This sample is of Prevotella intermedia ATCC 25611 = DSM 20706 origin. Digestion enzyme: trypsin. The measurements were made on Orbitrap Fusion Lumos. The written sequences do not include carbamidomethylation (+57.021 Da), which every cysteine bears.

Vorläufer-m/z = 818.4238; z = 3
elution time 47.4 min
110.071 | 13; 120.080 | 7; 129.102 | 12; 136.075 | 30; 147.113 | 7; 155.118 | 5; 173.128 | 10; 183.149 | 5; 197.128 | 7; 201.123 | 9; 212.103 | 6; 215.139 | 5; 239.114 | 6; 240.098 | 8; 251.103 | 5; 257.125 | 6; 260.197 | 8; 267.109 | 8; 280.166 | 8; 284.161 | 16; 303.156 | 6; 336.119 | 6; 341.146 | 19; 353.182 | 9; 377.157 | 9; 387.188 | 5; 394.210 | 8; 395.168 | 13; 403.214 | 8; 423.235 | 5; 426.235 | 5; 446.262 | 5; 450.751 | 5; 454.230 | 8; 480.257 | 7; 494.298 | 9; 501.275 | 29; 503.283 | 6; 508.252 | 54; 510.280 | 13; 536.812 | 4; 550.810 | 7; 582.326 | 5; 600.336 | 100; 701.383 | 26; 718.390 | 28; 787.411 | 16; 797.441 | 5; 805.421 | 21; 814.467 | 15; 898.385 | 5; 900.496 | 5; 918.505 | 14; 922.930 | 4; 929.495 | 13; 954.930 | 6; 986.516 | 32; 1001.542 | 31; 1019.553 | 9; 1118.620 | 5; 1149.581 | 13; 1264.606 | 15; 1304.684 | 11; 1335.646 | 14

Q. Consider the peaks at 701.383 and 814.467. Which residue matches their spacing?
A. For a gap of 113.084, the match is leucine or isoleucine (L/I), with residue mass 113.084.

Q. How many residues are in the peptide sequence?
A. 23 residues long.

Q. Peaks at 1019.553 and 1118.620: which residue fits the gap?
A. It works out to 99.067, which fits valine (V) (residue mass 99.068).

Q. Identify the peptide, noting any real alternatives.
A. HEQIPLSLTVADYGDLTPGGELK
Probability: 0.99

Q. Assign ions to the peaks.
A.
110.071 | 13 Imm-H; 120.080 | 7 unassigned; 129.102 | 12 y(1)-H2O; 136.075 | 30 Imm-Y; 147.113 | 7 y(1); 155.118 | 5 unassigned; 173.128 | 10 int(LS-CO); 183.149 | 5 unassigned; 197.128 | 7 int(LT-H2O); 201.123 | 9 int(LS); 212.103 | 6 int(PGG); 215.139 | 5 int(LT); 239.114 | 6 a(2); 240.098 | 8 unassigned; 251.103 | 5 unassigned; 257.125 | 6 unassigned; 260.197 | 8 y(2); 267.109 | 8 b(2); 280.166 | 8 unassigned; 284.161 | 16 unassigned; 303.156 | 6 b(5)++; 336.119 | 6 int(DYG); 341.146 | 19 int(PGGE); 353.182 | 9 unassigned; 377.157 | 9 b(3)-H2O; 387.188 | 5 int(TVAD); 394.210 | 8 b(7)-H2O++; 395.168 | 13 b(3); 403.214 | 8 b(7)++; 423.235 | 5 unassigned; 426.235 | 5 unassigned; 446.262 | 5 y(4); 450.751 | 5 b(8)-H2O++; 454.230 | 8 int(PGGEL); 480.257 | 7 a(4); 494.298 | 9 unassigned; 501.275 | 29 b(9)-H2O++; 503.283 | 6 y(5); 508.252 | 54 b(4); 510.280 | 13 b(9)++; 536.812 | 4 unassigned; 550.810 | 7 b(10)-H2O++; 582.326 | 5 y(6)-H2O; 600.336 | 100 y(6); 701.383 | 26 y(7); 718.390 | 28 b(6); 787.411 | 16 b(7)-H2O; 797.441 | 5 y(8)-NH3; 805.421 | 21 b(7); 814.467 | 15 y(8); 898.385 | 5 unassigned; 900.496 | 5 b(8)-H2O; 918.505 | 14 b(8); 922.930 | 4 unassigned; 929.495 | 13 y(9); 954.930 | 6 unassigned; 986.516 | 32 y(10); 1001.542 | 31 b(9)-H2O; 1019.553 | 9 b(9); 1118.620 | 5 b(10); 1149.581 | 13 y(11); 1264.606 | 15 y(12); 1304.684 | 11 b(12); 1335.646 | 14 y(13)